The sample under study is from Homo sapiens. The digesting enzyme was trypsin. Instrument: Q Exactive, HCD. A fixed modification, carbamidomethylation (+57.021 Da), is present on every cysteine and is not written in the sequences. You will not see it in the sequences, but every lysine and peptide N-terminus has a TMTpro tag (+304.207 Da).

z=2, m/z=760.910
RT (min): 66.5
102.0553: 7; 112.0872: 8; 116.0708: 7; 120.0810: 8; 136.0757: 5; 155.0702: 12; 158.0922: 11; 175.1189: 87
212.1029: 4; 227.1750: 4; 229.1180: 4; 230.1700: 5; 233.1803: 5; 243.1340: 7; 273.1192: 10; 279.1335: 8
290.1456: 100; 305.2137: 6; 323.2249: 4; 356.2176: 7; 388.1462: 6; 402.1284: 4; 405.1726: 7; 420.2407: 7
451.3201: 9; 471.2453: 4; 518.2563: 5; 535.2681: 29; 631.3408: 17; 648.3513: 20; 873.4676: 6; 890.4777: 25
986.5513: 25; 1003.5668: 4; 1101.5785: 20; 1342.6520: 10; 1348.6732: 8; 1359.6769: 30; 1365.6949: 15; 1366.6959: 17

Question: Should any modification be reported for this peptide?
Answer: No, none to report.

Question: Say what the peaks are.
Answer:
y1	175.1189
y2	290.1456
y3	405.1726
y4	518.2563
y5	631.3408
y7	873.4676
y8	986.5513
y9	1101.5785
b1	420.2407
b2	535.2681
b3	648.3513
b5	890.4777
b6	1003.5668
y1-NH3	158.0922
y2-NH3	273.1192
y3-NH3	388.1462
int IL	227.1750
int DI	229.1180
int LE	243.1340
int ILE	356.2176
int DILE	471.2453
immonium E	102.0553
immonium R-NH3	112.0872
intact tag	305.2137

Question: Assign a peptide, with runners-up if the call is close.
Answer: DDILEILDDR
Estimated probability: 99%

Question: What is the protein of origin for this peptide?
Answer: Epidermal growth factor receptor kinase substrate 8 (EPS8, Q12929), residues 555 to 564.

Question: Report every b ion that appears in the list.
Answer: b1, b2, b3, b5 and b6.